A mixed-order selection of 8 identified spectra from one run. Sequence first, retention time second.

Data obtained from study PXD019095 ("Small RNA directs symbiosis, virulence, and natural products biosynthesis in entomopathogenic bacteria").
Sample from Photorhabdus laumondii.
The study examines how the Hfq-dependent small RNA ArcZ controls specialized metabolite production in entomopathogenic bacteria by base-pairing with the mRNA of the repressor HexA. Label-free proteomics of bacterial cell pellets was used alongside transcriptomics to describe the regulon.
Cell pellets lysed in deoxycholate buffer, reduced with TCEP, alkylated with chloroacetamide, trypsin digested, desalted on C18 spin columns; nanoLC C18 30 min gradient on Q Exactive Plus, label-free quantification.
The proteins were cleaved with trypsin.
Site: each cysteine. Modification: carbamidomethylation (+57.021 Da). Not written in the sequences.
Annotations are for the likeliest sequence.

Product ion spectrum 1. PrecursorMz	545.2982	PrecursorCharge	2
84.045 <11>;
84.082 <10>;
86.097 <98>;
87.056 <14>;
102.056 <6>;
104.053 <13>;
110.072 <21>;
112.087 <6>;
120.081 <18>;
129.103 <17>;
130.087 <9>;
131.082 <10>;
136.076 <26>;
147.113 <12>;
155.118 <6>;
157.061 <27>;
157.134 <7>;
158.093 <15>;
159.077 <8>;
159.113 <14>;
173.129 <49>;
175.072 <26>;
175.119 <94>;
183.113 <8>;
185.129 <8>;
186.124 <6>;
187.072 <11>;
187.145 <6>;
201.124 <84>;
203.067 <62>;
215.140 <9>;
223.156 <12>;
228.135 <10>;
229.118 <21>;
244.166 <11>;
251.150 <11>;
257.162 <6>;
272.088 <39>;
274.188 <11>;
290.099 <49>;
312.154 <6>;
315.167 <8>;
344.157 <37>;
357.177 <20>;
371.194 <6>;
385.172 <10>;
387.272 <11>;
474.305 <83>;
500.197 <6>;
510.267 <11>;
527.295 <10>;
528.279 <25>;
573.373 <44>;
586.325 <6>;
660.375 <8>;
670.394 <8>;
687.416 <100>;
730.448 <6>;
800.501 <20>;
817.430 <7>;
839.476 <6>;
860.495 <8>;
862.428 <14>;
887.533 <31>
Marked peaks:
86.097,imm. L/I
87.056,imm. N
112.087,imm. R-NH3
158.093,y1-NH3
173.129,internal-SL-CO
175.072,a2
175.119,y1
183.113,internal-SL-H2O
201.124,internal-SL
203.067,b2
228.135,internal-LN
257.162,y2-NH3
272.088,b3-H2O
274.188,y2
290.099,b3
315.167,internal-SLN
385.172,b4-H2O
387.272,y3
474.305,y4
500.197,b5-NH3
573.373,y5
670.394,y6-NH3
687.416,y6
800.501,y7
887.533,y8
Best candidate: SDSLNVSIVR [high]
Eluted at 33.3 min

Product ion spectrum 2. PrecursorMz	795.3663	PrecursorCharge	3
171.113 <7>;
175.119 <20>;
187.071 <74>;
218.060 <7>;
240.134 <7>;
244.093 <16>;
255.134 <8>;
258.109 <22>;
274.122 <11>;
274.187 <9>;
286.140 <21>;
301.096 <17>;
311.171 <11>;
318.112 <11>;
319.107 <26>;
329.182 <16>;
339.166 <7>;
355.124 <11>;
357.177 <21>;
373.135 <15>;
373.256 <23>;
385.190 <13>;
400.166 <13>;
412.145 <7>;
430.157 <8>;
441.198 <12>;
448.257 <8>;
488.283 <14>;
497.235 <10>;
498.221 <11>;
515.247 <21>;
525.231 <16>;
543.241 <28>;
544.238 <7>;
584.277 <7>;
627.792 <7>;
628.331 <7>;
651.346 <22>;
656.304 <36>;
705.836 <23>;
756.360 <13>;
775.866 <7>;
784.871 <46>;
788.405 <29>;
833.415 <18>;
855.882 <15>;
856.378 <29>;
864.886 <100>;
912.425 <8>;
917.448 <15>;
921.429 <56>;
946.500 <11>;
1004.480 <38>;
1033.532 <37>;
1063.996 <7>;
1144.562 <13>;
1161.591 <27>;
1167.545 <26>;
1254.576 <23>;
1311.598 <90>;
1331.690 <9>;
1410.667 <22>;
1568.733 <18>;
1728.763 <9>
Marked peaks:
171.113,internal-GL
175.119,y1
187.071,b2
218.060,internal-CG
244.093,internal-ADG
258.109,b3
274.122,internal-IC
274.187,y2
286.140,internal-DGL
301.096,internal-CGT-H2O
319.107,internal-CGT
355.124,b4-H2O
357.177,internal-ADGL
373.135,b4
373.256,y3
412.145,b5-H2O
430.157,b5
488.283,y4
515.247,a6
525.231,b6-H2O
543.241,b6
544.238,b6 iso1
584.277,y9++
627.792,y10++
651.346,y5
705.836,y12++
756.360,y13++
775.866,y14-H2O++
784.871,y14++
788.405,y6
855.882,y15-H2O++
856.378,y15-NH3++
864.886,y15++
912.425,y16-H2O++
917.448,y7
921.429,y16++
1004.480,y8
1063.996,y19++
1167.545,y9
1254.576,y10
1311.598,y11
1410.667,y12
1568.733,y14
1728.763,y15
Best candidate: GEADGLICGTVGSYSEHYDVVR [high]
Eluted at 46.0 min

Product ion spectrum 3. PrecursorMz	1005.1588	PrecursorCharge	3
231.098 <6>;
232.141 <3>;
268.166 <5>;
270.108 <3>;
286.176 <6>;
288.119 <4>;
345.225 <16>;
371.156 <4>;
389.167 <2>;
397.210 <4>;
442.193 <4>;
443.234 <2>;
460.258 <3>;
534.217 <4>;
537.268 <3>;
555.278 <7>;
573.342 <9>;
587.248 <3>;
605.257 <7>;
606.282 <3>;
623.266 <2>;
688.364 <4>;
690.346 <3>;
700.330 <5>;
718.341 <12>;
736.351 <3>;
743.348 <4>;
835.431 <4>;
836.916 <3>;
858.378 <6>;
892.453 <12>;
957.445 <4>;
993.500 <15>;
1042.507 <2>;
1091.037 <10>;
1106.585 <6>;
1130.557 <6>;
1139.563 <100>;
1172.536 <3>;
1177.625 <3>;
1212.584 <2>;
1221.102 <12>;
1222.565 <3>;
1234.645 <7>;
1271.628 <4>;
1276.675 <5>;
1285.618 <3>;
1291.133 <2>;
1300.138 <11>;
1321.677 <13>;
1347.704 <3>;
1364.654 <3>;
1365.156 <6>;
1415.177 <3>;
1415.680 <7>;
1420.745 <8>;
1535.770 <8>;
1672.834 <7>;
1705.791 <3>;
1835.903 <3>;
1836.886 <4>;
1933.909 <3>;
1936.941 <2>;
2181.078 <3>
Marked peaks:
231.098,internal-TE
232.141,y2
268.166,b3-H2O
270.108,internal-TEG-H2O
286.176,b3
288.119,internal-TEG
345.225,y3
389.167,internal-TEGT
397.210,b4-H2O
443.234,internal-PPFT
460.258,y4
555.278,b6-H2O
573.342,y5
688.364,y6
718.341,b7-H2O
736.351,b7
743.348,internal-PPFTYH
835.431,y7
836.916,y16++
892.453,y8
993.500,y9
1042.507,y19++
1091.037,y20++
1106.585,y10
1130.557,y21-H2O++
1139.563,y21++
1177.625,y11
1212.584,y22-NH3++
1234.645,y12
1271.628,y23++
1291.133,y24-H2O++
1300.138,y24++
1321.677,y13
1364.654,y25++
1365.156,y25++ iso1
1415.177,y26++
1415.680,y26++ iso1
1420.745,y14
1535.770,y15
1672.834,y16
1835.903,y17
1836.886,y17 iso1
1936.941,y18
2181.078,y20
Best candidate: IATEGTYPPFTYHDVSGALTGFDIDIGR [high]
Eluted at 68.5 min

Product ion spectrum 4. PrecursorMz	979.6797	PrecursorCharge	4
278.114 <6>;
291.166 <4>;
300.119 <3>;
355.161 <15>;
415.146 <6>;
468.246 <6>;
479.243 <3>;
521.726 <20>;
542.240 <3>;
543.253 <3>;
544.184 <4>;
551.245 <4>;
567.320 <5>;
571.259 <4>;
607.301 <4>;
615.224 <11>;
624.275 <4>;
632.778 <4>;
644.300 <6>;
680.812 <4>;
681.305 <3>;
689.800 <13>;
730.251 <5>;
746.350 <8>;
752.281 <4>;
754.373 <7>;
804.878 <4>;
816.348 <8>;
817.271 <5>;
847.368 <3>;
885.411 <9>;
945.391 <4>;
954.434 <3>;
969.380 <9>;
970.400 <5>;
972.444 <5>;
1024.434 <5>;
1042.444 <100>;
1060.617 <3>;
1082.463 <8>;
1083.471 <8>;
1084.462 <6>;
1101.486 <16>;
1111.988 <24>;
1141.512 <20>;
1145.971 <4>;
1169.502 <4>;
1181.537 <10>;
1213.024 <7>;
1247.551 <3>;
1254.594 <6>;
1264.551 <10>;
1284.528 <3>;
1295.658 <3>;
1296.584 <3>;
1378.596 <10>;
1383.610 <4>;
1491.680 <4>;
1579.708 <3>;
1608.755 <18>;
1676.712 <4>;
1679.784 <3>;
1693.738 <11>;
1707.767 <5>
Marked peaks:
278.114,internal-YN
291.166,y3
300.119,internal-SDP
355.161,internal-PEQ
415.146,internal-DPSD
468.246,internal-PEQI
479.243,b4
521.726,y10++
542.240,b9-H2O++
543.253,y5
544.184,internal-PSDDE
551.245,b9++
567.320,internal-PEQIV
571.259,y11++
607.301,b5
615.224,internal-PSDDEA
632.778,b10++
644.300,y6
689.800,b11++
754.373,b6
804.878,y15++
816.348,y8
847.368,b14++
885.411,b7
945.391,y9
954.434,b8-H2O
972.444,b8
1024.434,y10-H2O
1042.444,y10
1083.471,b9-H2O
1084.462,b9-NH3
1101.486,b9
1111.988,y21++
1141.512,y11
1145.971,b20-NH3++
1169.502,y22++
1213.024,y23++
1254.594,y12
1264.551,b10
1378.596,b11
1491.680,b12
1608.755,y15
1676.712,b14-NH3
1679.784,y16
1693.738,b14
Best candidate: MPLHQFMSEYNLSDPSDDEAPEQIVPEGDTHDSGK [high]
Eluted at 50.7 min

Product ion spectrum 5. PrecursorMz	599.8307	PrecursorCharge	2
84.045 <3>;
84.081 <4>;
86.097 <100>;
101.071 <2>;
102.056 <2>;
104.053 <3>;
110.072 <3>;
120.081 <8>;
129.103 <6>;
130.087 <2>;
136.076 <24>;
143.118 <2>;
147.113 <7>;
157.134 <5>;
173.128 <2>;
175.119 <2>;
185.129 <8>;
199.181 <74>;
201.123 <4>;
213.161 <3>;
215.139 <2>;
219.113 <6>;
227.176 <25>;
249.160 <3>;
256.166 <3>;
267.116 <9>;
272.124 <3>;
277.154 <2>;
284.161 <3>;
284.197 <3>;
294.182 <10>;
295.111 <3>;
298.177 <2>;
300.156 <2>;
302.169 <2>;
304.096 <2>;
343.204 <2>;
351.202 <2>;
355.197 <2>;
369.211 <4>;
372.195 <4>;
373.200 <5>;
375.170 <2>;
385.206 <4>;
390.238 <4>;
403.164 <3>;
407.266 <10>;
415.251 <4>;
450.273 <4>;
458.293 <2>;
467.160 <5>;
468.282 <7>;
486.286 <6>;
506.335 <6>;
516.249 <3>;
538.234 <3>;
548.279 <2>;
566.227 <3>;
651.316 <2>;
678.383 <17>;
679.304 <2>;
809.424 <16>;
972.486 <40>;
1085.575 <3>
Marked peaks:
84.081,imm. K-NH3
86.097,imm. L/I
104.053,imm. M
120.081,imm. F
129.103,y1-H2O
130.087,y1-NH3
136.076,imm. Y
147.113,y1
199.181,a2
213.161,internal-VL
227.176,b2
267.116,internal-YM-CO
272.124,internal-GDV
277.154,y2-NH3
294.182,y2
295.111,internal-YM
304.096,internal-MGD
385.206,internal-GDVL
390.238,b3
403.164,internal-MGDV
407.266,y3
467.160,internal-YMGD
506.335,y4
678.383,y6
809.424,y7
972.486,y8
1085.575,y9
Best candidate: LIYMGDVLFK [high]
Eluted at 62.3 min

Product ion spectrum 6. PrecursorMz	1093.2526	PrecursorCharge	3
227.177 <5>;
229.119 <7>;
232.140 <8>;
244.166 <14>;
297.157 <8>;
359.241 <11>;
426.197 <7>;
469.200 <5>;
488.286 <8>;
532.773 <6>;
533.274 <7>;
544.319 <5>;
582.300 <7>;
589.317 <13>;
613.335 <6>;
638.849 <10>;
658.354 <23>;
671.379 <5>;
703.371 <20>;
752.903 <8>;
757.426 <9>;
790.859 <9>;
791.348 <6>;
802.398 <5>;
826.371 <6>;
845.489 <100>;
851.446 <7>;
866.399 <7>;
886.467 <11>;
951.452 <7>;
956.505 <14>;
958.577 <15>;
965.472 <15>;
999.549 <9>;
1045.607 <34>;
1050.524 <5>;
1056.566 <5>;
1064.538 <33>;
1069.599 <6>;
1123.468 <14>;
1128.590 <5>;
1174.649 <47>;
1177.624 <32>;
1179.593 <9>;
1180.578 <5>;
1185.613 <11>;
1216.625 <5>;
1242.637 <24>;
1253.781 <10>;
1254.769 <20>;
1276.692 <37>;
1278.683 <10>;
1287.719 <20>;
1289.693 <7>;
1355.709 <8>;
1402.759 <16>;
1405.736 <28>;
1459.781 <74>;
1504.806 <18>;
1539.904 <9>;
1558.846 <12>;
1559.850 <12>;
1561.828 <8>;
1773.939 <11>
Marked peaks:
227.177,b2
229.119,internal-VE
359.241,y3
488.286,y4
532.773,b11++
533.274,b11++ iso1
589.317,b12++
638.849,b13++
671.379,internal-PFLEAI
703.371,b14++
752.903,b15++
845.489,y7
851.446,b18-H2O++
866.399,b9
958.577,y8
965.472,b10
1045.607,y9
1064.538,b11
1174.649,y10
1177.624,b12
1276.692,b13
1402.759,y12
1405.736,b14
1459.781,y13
1504.806,b15
1558.846,y14
1559.850,y14 iso1
1561.828,b16
1773.939,y17
Best candidate: IISGGEGHDVVLVEVGGTVGDIESLPFLEAIR [high]
Apparently also in the isolation window: QESNLYCEVPVNFAMAALGGEIEVPTLDGR (3+, m/z 1093.86): y2 232.140, y6 658.354, y7 757.426, y8 886.467, y9 999.549, b9 1123.468, y10 1128.590, y11 1185.613, y12 1242.637, y13 1355.709
Eluted at 80.1 min

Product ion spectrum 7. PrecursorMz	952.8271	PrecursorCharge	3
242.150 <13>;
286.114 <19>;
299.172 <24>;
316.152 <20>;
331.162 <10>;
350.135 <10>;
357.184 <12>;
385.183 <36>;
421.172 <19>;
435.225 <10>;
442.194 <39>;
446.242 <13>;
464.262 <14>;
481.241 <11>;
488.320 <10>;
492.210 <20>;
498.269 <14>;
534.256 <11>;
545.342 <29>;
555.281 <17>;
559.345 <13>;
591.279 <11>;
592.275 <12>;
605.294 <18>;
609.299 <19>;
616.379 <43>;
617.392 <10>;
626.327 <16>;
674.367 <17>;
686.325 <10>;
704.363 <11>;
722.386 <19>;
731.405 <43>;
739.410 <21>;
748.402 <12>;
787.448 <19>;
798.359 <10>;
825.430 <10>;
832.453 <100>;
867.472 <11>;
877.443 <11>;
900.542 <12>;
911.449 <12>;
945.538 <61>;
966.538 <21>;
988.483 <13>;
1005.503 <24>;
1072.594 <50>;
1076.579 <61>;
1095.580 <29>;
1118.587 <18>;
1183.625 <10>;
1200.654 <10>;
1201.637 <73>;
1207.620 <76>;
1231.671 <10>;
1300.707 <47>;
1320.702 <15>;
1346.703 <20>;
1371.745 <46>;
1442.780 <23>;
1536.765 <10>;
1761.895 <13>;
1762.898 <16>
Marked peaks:
242.150,internal-IQ
286.114,b3
357.184,a4
385.183,b4
442.194,internal-PTDQ
464.262,y9-H2O++
481.241,b5-NH3
488.320,y4
498.269,b5
545.342,y5
555.281,internal-PTDQI
609.299,b7-NH3
616.379,y6
617.392,y6 iso1
626.327,b7
686.325,internal-PTDQIM
722.386,b8-NH3
731.405,y7
739.410,b8
832.453,y8
867.472,b9
945.538,y9
966.538,b10
1076.579,y10
1095.580,b11
1207.620,y11
1320.702,y12
1536.765,b15
1761.895,y16
1762.898,y16 iso1
Best candidate: NGNVIGAIQVEPTDQIMMITDAGTLVR [high]
Apparently also in the isolation window: LSDFAAVEGDIIDLNALK (2+, m/z 952.51): b3 316.152, b5 534.256, b6 605.294, b7 704.363, y11 1200.654
Eluted at 72.9 min

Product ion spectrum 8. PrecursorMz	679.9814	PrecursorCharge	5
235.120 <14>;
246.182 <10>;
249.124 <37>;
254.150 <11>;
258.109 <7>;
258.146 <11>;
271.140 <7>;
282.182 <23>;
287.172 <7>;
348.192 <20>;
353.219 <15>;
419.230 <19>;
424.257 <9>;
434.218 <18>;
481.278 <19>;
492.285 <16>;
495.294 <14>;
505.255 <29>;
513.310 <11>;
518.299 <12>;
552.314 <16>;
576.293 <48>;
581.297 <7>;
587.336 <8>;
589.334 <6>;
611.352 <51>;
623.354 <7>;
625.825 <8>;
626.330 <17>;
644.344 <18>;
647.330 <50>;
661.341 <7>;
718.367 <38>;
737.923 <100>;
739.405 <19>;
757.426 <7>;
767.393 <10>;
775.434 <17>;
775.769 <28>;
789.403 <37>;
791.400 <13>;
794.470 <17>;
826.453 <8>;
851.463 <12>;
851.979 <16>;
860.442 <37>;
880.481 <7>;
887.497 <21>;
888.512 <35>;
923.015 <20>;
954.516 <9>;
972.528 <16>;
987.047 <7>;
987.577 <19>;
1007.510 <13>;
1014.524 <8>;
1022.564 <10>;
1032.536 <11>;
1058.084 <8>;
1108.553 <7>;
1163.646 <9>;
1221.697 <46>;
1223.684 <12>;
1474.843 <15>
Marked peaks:
235.120,internal-PH
246.182,y2
254.150,internal-GVP
258.109,internal-AAD
258.146,b3
271.140,internal-AAQ
282.182,internal-PLA
353.219,b4-H2O
424.257,b5-H2O
481.278,internal-PLAAQ
492.285,y15+++
495.294,b6-H2O
552.314,internal-PLAAQA
587.336,internal-PGVPHV
611.352,y12++
626.330,b7-H2O
644.344,b7
737.923,y15++
757.426,b8
775.434,y8
775.769,y24+++
794.470,y16++
826.453,b9-H2O
851.979,y17++
880.481,y28+++
887.497,y18++
888.512,y9
923.015,y19++
954.516,b11-H2O
972.528,b11
987.047,y20++
987.577,y10
1022.564,y21++
1058.084,y22++
1221.697,y12
1474.843,y15
Best candidate: SLGLAAMLSAGVPLAAQAADLPGVPHVITSGNAVVK [high]
Apparently also in the isolation window: TFVAVADLNTFAAAAAAVCR (3+, m/z 680.35): b2 249.124, b3 348.192, b4 419.230, y3 434.218, y4 505.255, b5 518.299, y5 576.293, b6 589.334, y6 647.330, y7 718.367, y8 789.403, y9 860.442, y10 1007.510, b10 1032.536, y11 1108.553
Eluted at 78.0 min